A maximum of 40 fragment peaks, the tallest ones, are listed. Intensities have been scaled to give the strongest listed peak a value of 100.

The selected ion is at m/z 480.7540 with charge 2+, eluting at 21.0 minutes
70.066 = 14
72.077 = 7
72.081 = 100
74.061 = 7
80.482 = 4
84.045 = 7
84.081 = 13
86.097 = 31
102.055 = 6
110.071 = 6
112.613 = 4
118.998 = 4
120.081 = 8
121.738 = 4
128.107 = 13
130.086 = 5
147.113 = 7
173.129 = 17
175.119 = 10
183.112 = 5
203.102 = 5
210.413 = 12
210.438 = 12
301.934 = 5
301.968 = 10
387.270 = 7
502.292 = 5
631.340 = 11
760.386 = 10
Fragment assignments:
Imm-V 72.081
Imm-T 74.061
Imm-E-H2O 84.045
Imm-L/I 86.097
Imm-E 102.055
a(2)+ 173.129
y(1)+ 175.119
b(2)-H2O+ 183.112
y(3)+ 387.270
y(4)+ 502.292
y(5)+ 631.340
y(6)+ 760.386
Ranked matches: {"VTEEDVIR": 0.99}
Elemental formula: C40H69N11O16
Theoretical neutral mass: 959.4924 Da
Error: +1.1 ppm
Share of listed intensity explained: 62%
Bonds covered: 5 of 7
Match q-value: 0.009
Order not shown by the fragments: V1-T2, V6-I7

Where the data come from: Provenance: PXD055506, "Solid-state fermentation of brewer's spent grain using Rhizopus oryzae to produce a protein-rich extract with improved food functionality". The study's record names Hordeum vulgare and Rhizopus arrhizus. Conditions of this sample: treatment: solid-state fermentation with Rhizopus oryzae. Digestion of the proteins employed trypsin. For these measurements the instrument was Q Exactive HF and fragmentation was done by HCD.